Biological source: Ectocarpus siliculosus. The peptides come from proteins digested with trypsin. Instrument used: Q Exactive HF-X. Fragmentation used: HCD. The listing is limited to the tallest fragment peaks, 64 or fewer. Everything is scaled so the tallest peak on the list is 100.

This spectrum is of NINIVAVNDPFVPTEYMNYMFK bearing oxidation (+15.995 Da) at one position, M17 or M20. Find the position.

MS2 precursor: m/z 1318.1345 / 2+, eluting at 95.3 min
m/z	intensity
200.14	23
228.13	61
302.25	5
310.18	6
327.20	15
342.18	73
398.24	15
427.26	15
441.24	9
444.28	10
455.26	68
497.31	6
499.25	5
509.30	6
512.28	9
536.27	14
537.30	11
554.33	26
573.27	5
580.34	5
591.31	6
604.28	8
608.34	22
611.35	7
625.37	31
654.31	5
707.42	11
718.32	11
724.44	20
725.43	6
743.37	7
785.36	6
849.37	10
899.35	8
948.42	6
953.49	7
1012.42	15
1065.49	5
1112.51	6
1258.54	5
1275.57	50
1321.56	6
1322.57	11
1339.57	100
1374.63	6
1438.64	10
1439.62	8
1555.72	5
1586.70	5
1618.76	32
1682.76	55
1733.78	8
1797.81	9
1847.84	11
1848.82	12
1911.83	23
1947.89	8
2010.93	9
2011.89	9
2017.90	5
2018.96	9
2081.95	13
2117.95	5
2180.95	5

Agreement with y4 at 604.28 and y5 at 718.32 is found for M20 but not for M17. Site = M20; peptide = NINIVAVNDPFVPTEYMNYM(ox)FK.

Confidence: 99%
Annotation:
- y4, 604.28
- y5, 718.32
- y6, 849.37
- y7, 1012.42
- y10, 1339.57
- y11, 1438.64
- y13, 1682.76
- y14, 1797.81
- y15, 1911.83
- y16, 2010.93
- y17, 2081.95
- b2, 228.13
- b3, 342.18
- b4, 455.26
- b5, 554.33
- b6, 625.37
- b7, 724.44
- y6-CH4SO, 785.36
- y7-CH4SO, 948.42
- y10-CH4SO, 1275.57
- y10-H2O, 1321.56
- y10-NH3, 1322.57
- y11-CH4SO, 1374.63
- y13-CH4SO, 1618.76
- y14-CH4SO, 1733.78
- y15-CH4SO, 1847.84
- b5-NH3, 537.30
- b6-NH3, 608.34
- b7-NH3, 707.42
- a2, 200.14
- a4, 427.26
- int(NIV), 327.20
- int(NIVA), 398.24